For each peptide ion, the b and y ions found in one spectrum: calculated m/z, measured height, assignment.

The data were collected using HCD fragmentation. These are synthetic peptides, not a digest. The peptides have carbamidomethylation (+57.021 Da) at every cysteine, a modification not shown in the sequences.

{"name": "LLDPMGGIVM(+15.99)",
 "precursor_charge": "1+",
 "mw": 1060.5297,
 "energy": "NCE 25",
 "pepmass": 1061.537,
 "peak_list": [[166.053,0.040,"y1"],[265.122,0.112,"y2"],[342.202,0.032,"b3"],[378.206,0.022,"y3"],[435.227,0.066,"y4"],[439.255,0.018,"b4"],[492.249,0.161,"y5"],[570.296,0.057,"b5"],[623.289,0.027,"y6"],[627.317,0.109,"b6"],[684.339,0.372,"b7"],[720.342,0.866,"y7"],[797.423,1.000,"b8"],[835.369,0.310,"y8"],[896.491,0.601,"b9"],[948.453,0.018,"y9"]]}

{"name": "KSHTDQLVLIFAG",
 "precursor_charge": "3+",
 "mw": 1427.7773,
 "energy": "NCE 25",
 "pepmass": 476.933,
 "peak_list": [[147.076,0.351,"y2"],[285.138,0.007,"b5 2+"],[294.145,0.068,"y3"],[405.709,0.024,"b7 2+"],[455.243,0.205,"b8 2+"],[511.785,0.934,"b9 2+"],[568.327,1.000,"b10 2+"],[641.861,0.321,"b11 2+"],[677.380,0.017,"b12 2+"],[810.410,0.019,"b7"],[909.479,0.056,"b8"],[1022.563,0.179,"b9"],[1135.647,0.081,"b10"]]}

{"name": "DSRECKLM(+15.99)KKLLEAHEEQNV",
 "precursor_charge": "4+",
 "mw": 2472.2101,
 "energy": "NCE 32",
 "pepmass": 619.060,
 "peak_list": [[118.086,0.274,"y1"],[203.066,0.019,"b2"],[232.129,0.126,"y2"],[359.167,0.024,"b3"],[445.213,0.039,"b7 2+"],[469.248,0.070,"b11 3+"],[488.210,0.046,"b4"],[506.943,0.085,"b12 3+"],[518.731,0.039,"b8 2+"],[549.957,0.033,"b13 3+"],[573.636,0.035,"b14 3+"],[582.779,0.179,"b9 2+"],[591.293,0.105,"y10 2+"],[619.322,1.000,"b15 3+"],[646.826,0.182,"b10 2+"],[648.241,0.039,"b5"],[662.336,0.354,"b16 3+"],[662.676,0.374,"y16 3+"],[703.368,0.106,"b11 2+"],[705.350,0.661,"b17 3+"],[705.691,0.655,"y17 3+"],[748.037,0.601,"b18 3+"],[759.910,0.058,"b12 2+"],[776.336,0.056,"b6"],[786.051,0.284,"b19 3+"],[824.431,0.094,"b13 2+"],[859.950,0.061,"b14 2+"],[889.420,0.042,"b7"],[928.479,0.104,"b15 2+"],[993.001,0.033,"b16 2+"],[993.511,0.029,"y16 2+"]]}

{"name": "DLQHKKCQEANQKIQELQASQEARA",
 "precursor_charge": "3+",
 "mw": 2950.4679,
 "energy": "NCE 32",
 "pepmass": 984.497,
 "peak_list": [[317.193,0.391,"y3"],[494.236,0.276,"b4"],[622.331,0.321,"b5"],[661.326,0.278,"y6"],[676.822,0.314,"b11 2+"],[732.363,0.656,"y7"],[740.852,0.302,"b12 2+"],[804.899,0.694,"b13 2+"],[860.422,0.723,"y8"],[861.441,1.000,"b14 2+"],[925.471,0.303,"b15 2+"],[973.506,0.505,"y9"],[1046.534,0.377,"b17 2+"],[1102.549,0.647,"y10"],[1165.579,0.443,"y20 2+"],[1230.607,0.880,"y11"],[1343.691,0.466,"y12"]]}

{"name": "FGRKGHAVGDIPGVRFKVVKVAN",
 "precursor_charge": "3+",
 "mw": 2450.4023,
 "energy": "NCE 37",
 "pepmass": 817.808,
 "peak_list": [[133.061,0.310,"y1"],[204.098,0.171,"y2"],[361.198,0.107,"b3"],[377.709,0.413,"b7 2+"],[427.243,0.163,"b8 2+"],[431.261,0.093,"y4"],[513.267,0.764,"b10 2+"],[569.809,0.125,"b11 2+"],[683.374,0.093,"b6"],[774.431,0.112,"b15 2+"],[912.013,0.238,"b17 2+"],[953.555,0.136,"y18 2+"],[961.547,0.260,"b18 2+"],[1011.081,0.275,"b19 2+"],[1025.528,1.000,"b10"],[1075.129,0.372,"b20 2+"]]}

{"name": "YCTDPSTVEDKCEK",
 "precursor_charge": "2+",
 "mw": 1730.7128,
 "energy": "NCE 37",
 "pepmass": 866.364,
 "peak_list": [[147.113,0.028,"y1"],[276.155,0.051,"y2"],[324.101,0.732,"b2"],[425.149,0.058,"b3"],[436.186,0.356,"y3"],[540.176,0.134,"b4"],[548.253,0.026,"y9 2+"],[564.281,0.533,"y4"],[596.779,0.250,"y10 2+"],[654.293,0.031,"y11 2+"],[808.351,0.342,"y6"],[907.419,0.214,"y7"],[1008.467,0.184,"y8"],[1095.499,0.157,"y9"],[1192.551,1.000,"y10"],[1307.578,0.096,"y11"],[1408.626,0.114,"y12"]]}

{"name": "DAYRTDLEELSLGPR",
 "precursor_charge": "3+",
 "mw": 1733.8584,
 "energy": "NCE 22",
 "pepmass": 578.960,
 "peak_list": [[175.119,0.018,"y1"],[187.071,0.059,"b2"],[221.642,0.011,"y4 2+"],[265.158,0.054,"y5 2+"],[272.172,0.107,"y2"],[321.700,0.110,"y6 2+"],[329.193,0.885,"y3"],[350.135,0.015,"b3"],[361.659,0.019,"b6 2+"],[386.222,0.036,"y7 2+"],[418.201,0.057,"b7 2+"],[442.277,0.405,"y4"],[450.743,0.023,"y8 2+"],[482.722,0.240,"b8 2+"],[506.236,0.027,"b4"],[507.285,0.009,"y9 2+"],[529.309,1.000,"y5"],[547.243,0.482,"b9 2+"],[603.786,0.213,"b10 2+"],[607.283,0.013,"b5"],[642.393,0.289,"y6"],[647.302,0.216,"b11 2+"],[693.373,0.028,"y12 2+"],[703.844,0.006,"b12 2+"],[722.310,0.111,"b6"],[732.354,0.025,"b13 2+"],[771.436,0.225,"y7"],[774.904,0.135,"y13 2+"],[835.394,0.174,"b7"],[900.479,0.052,"y8"],[964.437,0.191,"b8"],[1093.480,0.360,"b9"],[1206.564,0.028,"b10"],[1293.596,0.016,"b11"]]}

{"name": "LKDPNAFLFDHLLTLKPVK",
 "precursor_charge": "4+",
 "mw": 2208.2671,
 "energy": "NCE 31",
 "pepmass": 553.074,
 "peak_list": [[147.113,0.168,"y1"],[242.186,0.123,"b2"],[343.234,0.320,"y3"],[357.213,0.196,"b3"],[437.599,0.113,"y11 3+"],[475.294,0.130,"y12 3+"],[524.847,0.119,"y9 2+"],[568.309,0.167,"b5"],[582.361,0.250,"y10 2+"],[618.361,0.176,"y16 3+"],[639.346,0.391,"b6"],[655.895,0.946,"y11 2+"],[656.703,0.117,"y17 3+"],[685.461,0.176,"y6"],[699.402,0.130,"y18 3+"],[706.372,0.089,"b12 2+"],[712.437,1.000,"y12 2+"],[785.971,0.416,"y13 2+"],[798.545,0.237,"y7"],[821.490,0.186,"y14 2+"],[911.629,0.112,"y8"]]}